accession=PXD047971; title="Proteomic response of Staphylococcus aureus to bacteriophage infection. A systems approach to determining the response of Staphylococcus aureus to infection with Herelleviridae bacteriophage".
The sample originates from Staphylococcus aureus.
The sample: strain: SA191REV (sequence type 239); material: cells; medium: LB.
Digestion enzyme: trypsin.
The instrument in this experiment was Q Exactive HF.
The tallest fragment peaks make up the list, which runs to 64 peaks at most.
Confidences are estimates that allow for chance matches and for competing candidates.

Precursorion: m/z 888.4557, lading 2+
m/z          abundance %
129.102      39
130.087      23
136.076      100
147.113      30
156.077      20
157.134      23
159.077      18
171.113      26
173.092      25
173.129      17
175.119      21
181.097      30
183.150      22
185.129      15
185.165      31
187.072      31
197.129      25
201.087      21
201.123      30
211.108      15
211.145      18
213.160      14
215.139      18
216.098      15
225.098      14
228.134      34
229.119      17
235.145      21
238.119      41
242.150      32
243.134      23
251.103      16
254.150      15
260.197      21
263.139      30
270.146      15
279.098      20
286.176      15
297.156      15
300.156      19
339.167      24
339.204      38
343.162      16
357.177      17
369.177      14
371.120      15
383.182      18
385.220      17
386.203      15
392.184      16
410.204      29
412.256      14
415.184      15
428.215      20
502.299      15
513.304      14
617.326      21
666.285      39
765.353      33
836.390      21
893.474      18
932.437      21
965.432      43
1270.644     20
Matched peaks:
173.092	y2-H2O
242.150	b3
286.176	y3-H2O
410.204	b5-H2O
428.215	b5
932.437	b9
Rank 1: AGIEGLDEFLTGPTAIAT
Est. probability: 0.50